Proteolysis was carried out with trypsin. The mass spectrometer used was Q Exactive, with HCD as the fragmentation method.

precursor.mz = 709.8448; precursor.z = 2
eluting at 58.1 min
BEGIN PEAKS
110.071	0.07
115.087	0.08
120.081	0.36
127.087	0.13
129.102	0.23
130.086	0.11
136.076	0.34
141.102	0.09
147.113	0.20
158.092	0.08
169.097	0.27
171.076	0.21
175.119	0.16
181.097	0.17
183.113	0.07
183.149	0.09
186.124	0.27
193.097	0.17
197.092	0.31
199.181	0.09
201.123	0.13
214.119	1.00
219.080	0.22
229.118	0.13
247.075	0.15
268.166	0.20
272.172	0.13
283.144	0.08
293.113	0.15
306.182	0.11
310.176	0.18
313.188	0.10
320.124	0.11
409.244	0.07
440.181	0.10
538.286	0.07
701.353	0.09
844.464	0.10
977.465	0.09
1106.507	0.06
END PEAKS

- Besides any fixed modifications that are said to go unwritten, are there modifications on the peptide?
  Negative.

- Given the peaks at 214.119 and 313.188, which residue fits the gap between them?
  The two peaks differ by 99.069; this matches valine (V), residue mass 99.068.

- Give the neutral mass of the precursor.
  Computed: 1417.675 Da. Method: (m/z − 1.00728) × 2.

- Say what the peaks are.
  y1 +K 147.113
y2 +Y 310.176
y3 +V 409.244
y4 +E 538.286
y5 +Y 701.353
y7 +EF 977.465
y8 +E 1106.507
b2 +VN 214.119
b3 +V 313.188
y1-H2O 129.102
y1-NH3 130.086
b2-NH3 197.092
a2 186.124
VE-CO internal 201.123
VE internal 229.118
YE internal 293.113
EFY internal 440.181
immonium F 120.081
immonium Y 136.076

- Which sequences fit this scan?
  - VNVEEFYEVYK, confident

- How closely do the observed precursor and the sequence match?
  Against the calculated m/z of 709.8456, the error is -1.1 ppm.

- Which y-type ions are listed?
  y1, y2, y3, y4, y5, y7 and y8.

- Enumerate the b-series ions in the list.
  b2 and b3.

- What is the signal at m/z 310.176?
  m/z 310.176 corresponds to y2, i.e. the last 2 residues (YK), charge 1+.